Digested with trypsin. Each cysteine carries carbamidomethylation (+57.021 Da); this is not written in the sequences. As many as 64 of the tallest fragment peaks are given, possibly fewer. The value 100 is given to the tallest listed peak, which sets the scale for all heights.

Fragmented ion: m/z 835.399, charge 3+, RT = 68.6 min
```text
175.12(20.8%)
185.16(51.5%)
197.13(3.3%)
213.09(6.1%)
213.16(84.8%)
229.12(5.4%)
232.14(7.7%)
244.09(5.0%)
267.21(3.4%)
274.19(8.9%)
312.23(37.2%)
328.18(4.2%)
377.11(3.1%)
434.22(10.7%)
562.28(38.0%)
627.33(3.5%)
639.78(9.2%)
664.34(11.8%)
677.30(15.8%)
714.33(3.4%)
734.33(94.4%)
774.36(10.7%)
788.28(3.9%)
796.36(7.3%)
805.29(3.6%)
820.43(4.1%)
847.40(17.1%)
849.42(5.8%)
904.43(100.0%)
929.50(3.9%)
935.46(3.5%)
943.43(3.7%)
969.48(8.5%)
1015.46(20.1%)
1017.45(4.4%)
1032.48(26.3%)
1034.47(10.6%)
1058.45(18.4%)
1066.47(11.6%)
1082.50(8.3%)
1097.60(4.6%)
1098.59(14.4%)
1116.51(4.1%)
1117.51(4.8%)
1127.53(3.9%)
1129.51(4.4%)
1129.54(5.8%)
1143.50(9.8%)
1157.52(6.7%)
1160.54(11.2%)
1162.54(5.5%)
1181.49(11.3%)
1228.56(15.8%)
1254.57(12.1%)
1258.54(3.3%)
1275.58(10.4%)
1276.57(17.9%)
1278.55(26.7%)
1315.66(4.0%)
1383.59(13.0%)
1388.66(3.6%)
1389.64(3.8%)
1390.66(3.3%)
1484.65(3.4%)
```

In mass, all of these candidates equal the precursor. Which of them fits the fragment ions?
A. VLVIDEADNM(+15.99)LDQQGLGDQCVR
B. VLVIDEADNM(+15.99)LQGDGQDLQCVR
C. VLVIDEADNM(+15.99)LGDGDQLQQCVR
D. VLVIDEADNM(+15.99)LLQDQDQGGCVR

The answer is A, VLVIDEADNM(+15.99)LDQQGLGDQCVR. Matches among the b and y ions: 16 for A, 10 for B, 10 for C and 9 for D.

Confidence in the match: 99%
Ions assigned:
175.12	y(1)
274.19	y(2)
434.22	y(3)
562.28	y(4)
677.30	y(5)
734.33	y(6)
847.40	y(7)
904.43	y(8)
1032.48	y(9)
1160.54	y(10)
1275.58	y(11)
1388.66	y(12)
213.16	b(2)
312.23	b(3)
969.48	b(9)
1116.51	b(10)
1015.46	y(9)-NH3
1258.54	y(11)-NH3
185.16	a(2)
229.12	internal-ID
244.09	internal-DQ
328.18	internal-VID
377.11	internal-DNM(+15.99)